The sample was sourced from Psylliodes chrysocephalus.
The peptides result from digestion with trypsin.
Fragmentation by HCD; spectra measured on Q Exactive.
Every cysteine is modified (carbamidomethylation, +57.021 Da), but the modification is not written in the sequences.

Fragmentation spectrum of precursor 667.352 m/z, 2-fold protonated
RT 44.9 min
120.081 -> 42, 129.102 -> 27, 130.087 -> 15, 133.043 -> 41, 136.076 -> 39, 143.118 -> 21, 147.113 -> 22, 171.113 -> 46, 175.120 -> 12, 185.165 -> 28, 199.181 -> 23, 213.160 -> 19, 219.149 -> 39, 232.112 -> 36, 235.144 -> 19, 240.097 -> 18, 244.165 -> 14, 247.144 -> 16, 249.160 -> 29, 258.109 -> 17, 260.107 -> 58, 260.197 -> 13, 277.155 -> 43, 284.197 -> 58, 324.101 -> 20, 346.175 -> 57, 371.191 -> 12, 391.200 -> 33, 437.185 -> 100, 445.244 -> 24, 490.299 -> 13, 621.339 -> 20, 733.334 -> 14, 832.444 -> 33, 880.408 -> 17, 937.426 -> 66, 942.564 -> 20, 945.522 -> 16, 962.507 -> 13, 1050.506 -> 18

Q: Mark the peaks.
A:
y1	147.113
y2	244.165
y7	733.334
y8	880.408
y9	937.426
y10	1050.506
b2	171.113
b3	284.197
y1-H2O	129.102
y1-NH3	130.087
a2	143.118
Imm-F	120.081

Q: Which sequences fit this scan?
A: AVLIGFGDSETPK
Confidence: confident
Other possibilities: -
Likely interfering peptide: EQLNNLMTTLR, 2+, precursor 666.85. Ions: y1 175.120, b2 258.109, b3 371.191, y4 490.299, y5 621.339, y8 962.507